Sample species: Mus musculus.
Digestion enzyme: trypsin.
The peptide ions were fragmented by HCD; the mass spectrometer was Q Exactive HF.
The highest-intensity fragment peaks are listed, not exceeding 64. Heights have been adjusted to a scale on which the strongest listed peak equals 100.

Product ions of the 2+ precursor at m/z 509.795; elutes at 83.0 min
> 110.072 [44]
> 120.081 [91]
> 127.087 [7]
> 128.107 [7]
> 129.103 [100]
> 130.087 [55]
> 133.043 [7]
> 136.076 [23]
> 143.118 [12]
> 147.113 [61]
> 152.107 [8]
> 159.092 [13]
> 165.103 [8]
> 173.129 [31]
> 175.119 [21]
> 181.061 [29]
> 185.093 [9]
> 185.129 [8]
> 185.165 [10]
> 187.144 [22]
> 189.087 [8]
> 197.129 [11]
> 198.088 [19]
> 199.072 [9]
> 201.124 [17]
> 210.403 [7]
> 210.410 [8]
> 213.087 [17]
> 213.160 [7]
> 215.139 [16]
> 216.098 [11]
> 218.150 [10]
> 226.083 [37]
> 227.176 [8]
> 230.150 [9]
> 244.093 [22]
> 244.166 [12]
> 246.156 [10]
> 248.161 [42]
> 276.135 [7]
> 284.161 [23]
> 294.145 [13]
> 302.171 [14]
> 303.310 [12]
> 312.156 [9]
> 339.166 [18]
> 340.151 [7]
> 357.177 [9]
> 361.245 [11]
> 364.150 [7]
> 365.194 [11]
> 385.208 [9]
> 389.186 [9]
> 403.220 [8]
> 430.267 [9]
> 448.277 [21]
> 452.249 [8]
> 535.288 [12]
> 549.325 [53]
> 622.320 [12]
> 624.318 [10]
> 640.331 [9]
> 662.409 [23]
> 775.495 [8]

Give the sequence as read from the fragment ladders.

Precursor m/z 509.795 at 2+ works out to 1017.575 Da neutral mass.

The y series is read from the C-terminus and starts from water plus a proton (19.018):
y1 147.113: +128.095 = K
y2 248.161: +101.048 = T
y3 361.245: +113.084 = L/I
y4 448.277: +87.032 = S
y5 549.325: +101.048 = T
y6 662.409: +113.084 = L/I
y7 775.495: +113.086 = L/I
Spacing between the final y ion and MH+: 243.09 = a mass that would fit D + Q, or E + N, or G + W

The b series goes from the N-terminus, and its starting value is a proton (1.007):
b2 244.093: +243.086 = a mass that would fit D + Q, or E + N, or G + W
b3 357.177: +113.084 = L/I

Result: [243.086 Da]LLTSLTK, incomplete where a mass is shown. Any L could be I.

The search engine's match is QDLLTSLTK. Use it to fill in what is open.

QD accounts for the 243.086 gap (calc. 243.086).
The peptide's calculated mass is 1017.571 Da.

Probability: 99%
Marked peaks:
129.103: y1-H2O
130.087: y1-NH3
147.113: y1
216.098: a2
226.083: b2-H2O
230.150: y2-H2O
244.093: b2
248.161: y2
284.161: int. LTS-H2O
302.171: int. LTS
339.166: b3-H2O
340.151: b3-NH3
357.177: b3
361.245: y3
403.220: int. TSLT
430.267: y4-H2O
448.277: y4
452.249: b4-H2O
549.325: y5
640.331: b6-H2O
662.409: y6
775.495: y7